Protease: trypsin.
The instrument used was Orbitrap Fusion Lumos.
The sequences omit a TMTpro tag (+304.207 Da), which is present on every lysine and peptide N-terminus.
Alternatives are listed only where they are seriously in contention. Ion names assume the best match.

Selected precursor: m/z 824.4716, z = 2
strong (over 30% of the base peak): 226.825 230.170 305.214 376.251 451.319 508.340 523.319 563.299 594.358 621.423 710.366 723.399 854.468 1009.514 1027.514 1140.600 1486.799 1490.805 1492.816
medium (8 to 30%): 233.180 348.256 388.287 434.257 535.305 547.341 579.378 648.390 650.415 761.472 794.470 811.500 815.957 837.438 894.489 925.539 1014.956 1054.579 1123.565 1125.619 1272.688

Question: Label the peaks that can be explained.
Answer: 451.319 (y1), 508.340 (y2), 621.423 (y3), 811.500 (y4), 925.539 (y5), 1054.579 (y6), 1125.619 (y7), 1272.688 (y8), 376.251 (b1), 523.319 (b2), 594.358 (b3), 723.399 (b4), 837.438 (b5), 1027.514 (b6), 1140.600 (b7), 794.470 (y4-NH3), 1123.565 (b7-NH3), 348.256 (a1), 815.957 (parent-NH3^2+), 305.214 (intact tag)

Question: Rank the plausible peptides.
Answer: AFAENW(kyn)LGK
Probability: 90%
Competing matches: n/a